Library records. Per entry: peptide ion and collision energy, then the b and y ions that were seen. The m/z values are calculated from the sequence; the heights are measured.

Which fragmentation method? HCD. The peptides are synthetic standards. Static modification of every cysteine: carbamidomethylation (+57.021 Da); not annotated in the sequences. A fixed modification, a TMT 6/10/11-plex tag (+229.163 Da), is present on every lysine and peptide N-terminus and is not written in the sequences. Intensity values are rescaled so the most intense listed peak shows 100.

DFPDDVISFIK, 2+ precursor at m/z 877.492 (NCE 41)
[
• MZ=345.197|INT=100.00 (b1)
• MZ=376.276|INT=48.00 (y1)
• MZ=489.360|INT=20.00 (y2)
• MZ=492.266|INT=29.00 (b2)
• MZ=589.318|INT=3.00 (b3)
• MZ=636.428|INT=14.00 (y3)
• MZ=704.345|INT=18.01 (b4)
• MZ=723.460|INT=23.00 (y4)
• MZ=819.372|INT=70.02 (b5)
• MZ=836.544|INT=11.00 (y5)
• MZ=918.441|INT=20.00 (b6)
• MZ=935.613|INT=8.00 (y6)
• MZ=1031.525|INT=8.00 (b7)
• MZ=1050.640|INT=4.00 (y7)
• MZ=1118.557|INT=6.00 (b8)
• MZ=1262.719|INT=4.00 (y9)
• MZ=1265.625|INT=2.00 (b9)
• MZ=1378.709|INT=2.00 (b10)
• MZ=1409.788|INT=2.00 (y10)
]

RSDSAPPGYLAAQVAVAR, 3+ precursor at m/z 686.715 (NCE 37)
[
• MZ=175.119|INT=26.00 (y1)
• MZ=193.639|INT=1.00 (b1²⁺)
• MZ=246.156|INT=10.00 (y2)
• MZ=294.669|INT=54.00 (b3²⁺)
• MZ=322.198|INT=1.00 (y6²⁺)
• MZ=338.185|INT=23.00 (b4²⁺)
• MZ=345.224|INT=7.00 (y3)
• MZ=373.703|INT=37.01 (b5²⁺)
• MZ=386.271|INT=4.00 (b1)
• MZ=416.262|INT=32.01 (y4)
• MZ=422.230|INT=93.99 (b6²⁺)
• MZ=470.756|INT=18.01 (b7²⁺)
• MZ=473.303|INT=1.00 (b2)
• MZ=499.267|INT=79.00 (b8²⁺)
• MZ=515.330|INT=32.01 (y5)
• MZ=580.799|INT=100.00 (b9²⁺)
• MZ=588.330|INT=16.00 (b3)
• MZ=608.346|INT=6.00 (y12²⁺)
• MZ=637.341|INT=58.98 (b10²⁺)
• MZ=643.389|INT=34.01 (y6)
• MZ=656.872|INT=37.99 (y13²⁺)
• MZ=672.859|INT=35.01 (b11²⁺)
• MZ=675.362|INT=15.00 (b4)
• MZ=708.378|INT=12.00 (b12²⁺)
• MZ=714.426|INT=64.01 (y7)
• MZ=746.399|INT=48.00 (b5)
• MZ=772.407|INT=15.00 (b13²⁺)
• MZ=785.463|INT=93.02 (y8)
• MZ=821.941|INT=3.00 (b14²⁺)
• MZ=843.452|INT=3.00 (b6)
• MZ=857.460|INT=3.00 (b15²⁺)
• MZ=898.547|INT=34.01 (y9)
• MZ=942.512|INT=1.00 (b17²⁺)
• MZ=997.526|INT=20.00 (b8)
• MZ=1061.610|INT=9.00 (y10)
• MZ=1118.632|INT=16.00 (y11)
• MZ=1160.590|INT=14.00 (b9)
• MZ=1215.684|INT=31.01 (y12)
• MZ=1273.674|INT=2.00 (b10)
• MZ=1312.737|INT=5.00 (y13)
• MZ=1415.748|INT=1.00 (b12)
• MZ=1470.806|INT=2.00 (y15)
]

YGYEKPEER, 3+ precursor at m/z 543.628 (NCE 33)
[
• MZ=175.119|INT=40.99 (y1)
• MZ=304.162|INT=75.00 (y2)
• MZ=393.234|INT=7.00 (b1)
• MZ=433.204|INT=1.00 (y3)
• MZ=444.261|INT=21.00 (y5²⁺)
• MZ=450.255|INT=4.00 (b2)
• MZ=530.257|INT=9.00 (y4)
• MZ=550.313|INT=66.99 (b5²⁺)
• MZ=590.314|INT=2.00 (y7²⁺)
• MZ=598.839|INT=2.00 (b6²⁺)
• MZ=613.318|INT=6.00 (b3)
• MZ=618.825|INT=15.00 (y8²⁺)
• MZ=663.361|INT=100.00 (b7²⁺)
• MZ=727.882|INT=42.99 (b8²⁺)
• MZ=742.361|INT=11.00 (b4)
]

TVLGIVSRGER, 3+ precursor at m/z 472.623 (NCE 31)
[
• MZ=175.119|INT=64.01 (y1)
• MZ=259.146|INT=3.00 (y4²⁺)
• MZ=302.662|INT=4.00 (y5²⁺)
• MZ=304.162|INT=1.00 (y2)
• MZ=331.218|INT=10.00 (b1)
• MZ=352.196|INT=7.00 (y6²⁺)
• MZ=361.183|INT=18.99 (y3)
• MZ=408.738|INT=2.00 (y7²⁺)
• MZ=430.286|INT=29.00 (b2)
• MZ=437.249|INT=4.00 (y8²⁺)
• MZ=493.791|INT=11.00 (y9²⁺)
• MZ=528.342|INT=13.00 (b8²⁺)
• MZ=543.325|INT=14.00 (y10²⁺)
• MZ=556.853|INT=4.00 (b9²⁺)
• MZ=600.392|INT=100.00 (b4)
• MZ=604.316|INT=6.00 (y5)
• MZ=621.374|INT=91.02 (b10²⁺)
• MZ=703.385|INT=6.00 (y6)
• MZ=713.476|INT=60.99 (b5)
• MZ=812.544|INT=7.00 (b6)
• MZ=816.469|INT=2.00 (y7)
• MZ=873.490|INT=4.00 (y8)
• MZ=899.576|INT=1.00 (b7)
• MZ=986.574|INT=1.00 (y9)
]

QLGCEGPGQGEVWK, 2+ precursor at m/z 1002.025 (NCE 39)
[
• MZ=358.229|INT=100.00 (b1)
• MZ=376.276|INT=64.99 (y1)
• MZ=471.313|INT=36.01 (b2)
• MZ=528.334|INT=21.00 (b3)
• MZ=562.355|INT=68.99 (y2)
• MZ=661.423|INT=28.00 (y3)
• MZ=688.365|INT=23.00 (b4)
• MZ=790.466|INT=9.00 (y4)
• MZ=817.408|INT=36.01 (b5)
• MZ=847.488|INT=24.00 (y5)
• MZ=874.429|INT=28.00 (b6)
• MZ=971.482|INT=2.00 (b7)
• MZ=975.546|INT=4.00 (y6)
• MZ=1028.503|INT=8.00 (b8)
• MZ=1032.568|INT=5.00 (y7)
• MZ=1129.620|INT=13.00 (y8)
• MZ=1156.562|INT=7.00 (b9)
• MZ=1186.642|INT=14.00 (y9)
• MZ=1213.583|INT=3.00 (b10)
• MZ=1315.684|INT=4.00 (y10)
• MZ=1342.626|INT=10.00 (b11)
• MZ=1441.694|INT=5.00 (b12)
• MZ=1475.715|INT=1.00 (y11)
• MZ=1532.736|INT=3.00 (y12)
• MZ=1627.774|INT=2.00 (b13)
• MZ=1645.821|INT=2.00 (y13)
]